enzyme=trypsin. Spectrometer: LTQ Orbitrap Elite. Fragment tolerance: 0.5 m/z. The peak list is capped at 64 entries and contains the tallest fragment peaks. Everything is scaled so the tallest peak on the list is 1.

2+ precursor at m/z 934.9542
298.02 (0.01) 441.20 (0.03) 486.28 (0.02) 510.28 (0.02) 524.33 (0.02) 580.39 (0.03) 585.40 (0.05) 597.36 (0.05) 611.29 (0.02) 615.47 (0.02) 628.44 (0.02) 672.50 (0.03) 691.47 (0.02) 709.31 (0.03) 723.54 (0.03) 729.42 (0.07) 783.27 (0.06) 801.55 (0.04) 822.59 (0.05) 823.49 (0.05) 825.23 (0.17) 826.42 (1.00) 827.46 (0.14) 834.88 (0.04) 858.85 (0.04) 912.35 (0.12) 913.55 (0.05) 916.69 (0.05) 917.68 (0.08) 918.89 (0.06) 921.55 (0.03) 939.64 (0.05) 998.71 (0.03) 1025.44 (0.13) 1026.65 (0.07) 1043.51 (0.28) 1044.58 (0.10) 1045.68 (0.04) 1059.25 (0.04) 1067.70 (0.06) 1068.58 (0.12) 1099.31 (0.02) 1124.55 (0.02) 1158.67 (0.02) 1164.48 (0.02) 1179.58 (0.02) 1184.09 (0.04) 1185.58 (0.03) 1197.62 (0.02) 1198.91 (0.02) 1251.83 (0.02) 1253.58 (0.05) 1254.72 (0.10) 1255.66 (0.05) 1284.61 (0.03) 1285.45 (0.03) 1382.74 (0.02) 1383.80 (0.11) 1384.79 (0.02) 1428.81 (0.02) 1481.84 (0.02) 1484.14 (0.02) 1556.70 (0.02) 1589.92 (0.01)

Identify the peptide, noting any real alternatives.
SLGEVEWELPGSGSQQR[Label:13C(6)15N(4)]
Match probability: 99%
Lower-ranked matches: none close

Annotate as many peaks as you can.
441.20 (y3), 585.40 (y5), 597.36 (b6-H2O), 672.50 (y6), 729.42 (y7), 801.55 (b7), 826.42 (y8), 827.46 (y8 isotope), 834.88 (y15++), 912.35 (b8-H2O), 921.55 (y9-H2O), 939.64 (y9), 1025.44 (b9-H2O), 1043.51 (b9), 1044.58 (b9 isotope), 1068.58 (y10), 1197.62 (b11), 1254.72 (y11), 1255.66 (y11 isotope), 1284.61 (b12), 1285.45 (b12 isotope), 1383.80 (y12), 1384.79 (y12 isotope), 1428.81 (b14), 1556.70 (b15)

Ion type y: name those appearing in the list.
y3, y5, y6, y7, y8, y9, y10, y11, y12 and y15.

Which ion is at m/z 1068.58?
m/z 1068.58 corresponds to y10, i.e. the last 10 residues (ELPGSGSQQR), charge 1+.

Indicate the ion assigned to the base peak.
What appears at m/z 826.42 is y8, namely the last 8 residues (PGSGSQQR), charge 1+.

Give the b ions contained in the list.
b7, b9, b11, b12, b14 and b15.